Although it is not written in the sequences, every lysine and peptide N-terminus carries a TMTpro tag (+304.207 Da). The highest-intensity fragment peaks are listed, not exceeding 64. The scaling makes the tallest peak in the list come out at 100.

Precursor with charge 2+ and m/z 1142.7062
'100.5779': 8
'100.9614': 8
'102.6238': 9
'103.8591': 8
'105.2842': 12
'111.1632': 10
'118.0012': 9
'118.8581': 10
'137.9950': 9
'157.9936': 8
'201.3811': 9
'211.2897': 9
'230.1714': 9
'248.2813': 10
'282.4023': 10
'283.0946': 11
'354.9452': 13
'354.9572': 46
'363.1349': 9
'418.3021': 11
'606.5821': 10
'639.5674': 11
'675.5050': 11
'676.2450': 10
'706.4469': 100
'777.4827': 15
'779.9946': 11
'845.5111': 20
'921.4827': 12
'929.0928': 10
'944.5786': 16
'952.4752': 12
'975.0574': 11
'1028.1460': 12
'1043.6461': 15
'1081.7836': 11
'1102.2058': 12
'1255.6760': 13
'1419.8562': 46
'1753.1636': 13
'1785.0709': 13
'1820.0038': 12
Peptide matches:
1. LQAVEVVITHLAPGTK | fairly confident, 90%
Elemental formula: C92[13C]14H180N22[15N]4O28
Theoretical neutral mass: 2283.3811 Da
Mass error: +7.3 ppm
Share of listed intensity explained: 29%
From protein: Calcium-regulated heat stable protein 1 (Carhsp1, Q9CR86)
Residues: 122-137
Matched peaks:
706.45  y4
845.51  b5
944.58  b6
1043.65  b7
777.48  y5
418.30  b1

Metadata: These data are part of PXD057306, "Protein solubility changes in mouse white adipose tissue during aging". Species: Mus musculus. The study examines how protein solubility (the insoluble proteome) changes in mouse white adipose tissue with aging. Soluble and insoluble tissue fractions were labeled with 18-plex TMT, pooled into one mix, and analyzed as a series of basic pH reverse phase fractions. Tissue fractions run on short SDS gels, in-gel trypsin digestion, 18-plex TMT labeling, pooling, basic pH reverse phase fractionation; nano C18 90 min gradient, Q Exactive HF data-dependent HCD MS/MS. Protease used: trypsin. Which instrument and fragmentation? Q Exactive HF and HCD.